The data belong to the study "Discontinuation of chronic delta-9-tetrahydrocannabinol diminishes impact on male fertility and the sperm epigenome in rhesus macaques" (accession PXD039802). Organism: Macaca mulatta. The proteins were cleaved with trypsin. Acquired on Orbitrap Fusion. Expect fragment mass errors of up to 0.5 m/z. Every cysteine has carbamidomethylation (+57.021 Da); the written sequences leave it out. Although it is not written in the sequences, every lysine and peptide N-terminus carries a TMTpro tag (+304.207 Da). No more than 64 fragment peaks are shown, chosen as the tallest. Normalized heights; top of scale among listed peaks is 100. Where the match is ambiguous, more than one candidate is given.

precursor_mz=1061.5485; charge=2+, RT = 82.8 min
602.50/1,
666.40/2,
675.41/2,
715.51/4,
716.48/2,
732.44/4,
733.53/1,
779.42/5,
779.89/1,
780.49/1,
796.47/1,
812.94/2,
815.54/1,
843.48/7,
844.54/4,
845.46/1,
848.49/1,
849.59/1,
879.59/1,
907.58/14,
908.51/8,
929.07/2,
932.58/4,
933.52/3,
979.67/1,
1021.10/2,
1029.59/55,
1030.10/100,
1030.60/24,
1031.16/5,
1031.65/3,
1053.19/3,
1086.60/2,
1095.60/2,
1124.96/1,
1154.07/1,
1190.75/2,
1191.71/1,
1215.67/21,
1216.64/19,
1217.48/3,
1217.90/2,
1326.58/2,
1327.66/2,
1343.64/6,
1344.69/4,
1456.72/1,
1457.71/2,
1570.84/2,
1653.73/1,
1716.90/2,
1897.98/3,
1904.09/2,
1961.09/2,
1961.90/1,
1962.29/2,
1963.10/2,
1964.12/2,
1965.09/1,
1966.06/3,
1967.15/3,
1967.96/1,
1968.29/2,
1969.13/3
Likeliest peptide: TM(ox)LLQPGESLGSYSYR, probability 90%
Mods: oxidation on M2
Formula: C87[13C]7H149N21[15N]2O30S
Theoretical neutral mass: 2121.0737 Da
Mass error: +4.1 ppm
Cleavages seen: 6 of 15
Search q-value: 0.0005
Order not fixed by the main ion series: T1-L3, P6-E8, S9-L10, S12-R16
Identified fragments:
666.40	b3
675.41	y5
715.51	y6-NH3
716.48	y6-NH3 isotope
732.44	y6
733.53	y6 isotope
779.42	b4
907.58	b5
908.51	b5 isotope
932.58	y8
933.52	y8 isotope
1190.75	b8
1191.71	b8 isotope
1215.67	y11
1216.64	y11 isotope
1326.58	y12-NH3
1327.66	y12-NH3 isotope
1343.64	y12
1344.69	y12 isotope